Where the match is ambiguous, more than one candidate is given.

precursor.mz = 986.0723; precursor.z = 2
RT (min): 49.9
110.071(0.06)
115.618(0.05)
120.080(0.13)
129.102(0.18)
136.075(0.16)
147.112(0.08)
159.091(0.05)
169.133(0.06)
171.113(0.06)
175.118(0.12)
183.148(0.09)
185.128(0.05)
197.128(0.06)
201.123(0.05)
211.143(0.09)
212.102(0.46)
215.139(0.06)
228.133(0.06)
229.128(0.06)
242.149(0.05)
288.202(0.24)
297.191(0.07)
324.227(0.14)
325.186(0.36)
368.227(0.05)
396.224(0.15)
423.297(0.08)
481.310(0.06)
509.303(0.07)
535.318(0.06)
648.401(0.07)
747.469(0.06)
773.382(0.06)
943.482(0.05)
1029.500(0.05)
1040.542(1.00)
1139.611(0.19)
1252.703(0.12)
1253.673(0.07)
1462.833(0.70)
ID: IAPNLPLLVPGIGAQGGDIR
Estimated probability: 99%
Modifications: none
Monoisotopic mass: 1970.1313 Da
Precursor mass error: -0.6 ppm
Intensity explained: 78%
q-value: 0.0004
Observed mass: 1970.130 Da
Labelled peaks: y_1 = 175.118; y_2 = 288.202; y_8 = 773.382; y_10 = 943.482; y_11 = 1040.542; y_12 = 1139.611; y_13 = 1252.703; y_15 = 1462.833; b_2 = 185.128; b_4 = 396.224; b_5 = 509.303; a_4 = 368.227; a_5 = 481.310; internal VP-CO = 169.133; internal GI = 171.113; internal LP-CO = 183.148; internal VP = 197.128; internal LP = 211.143; internal PN = 212.102; internal NL = 228.133; internal IGA = 242.149; internal LPL = 324.227; internal PNL = 325.186; internal PLLV = 423.297

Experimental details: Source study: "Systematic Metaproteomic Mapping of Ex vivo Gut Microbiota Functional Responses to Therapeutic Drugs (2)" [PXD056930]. Recorded for this sample: organism: human gut metagenome; material: feces (ex vivo cultured gut microbiota). For digestion, trypsin was used. Fragment spectra were generated by HCD and measured on Orbitrap Exploris 480.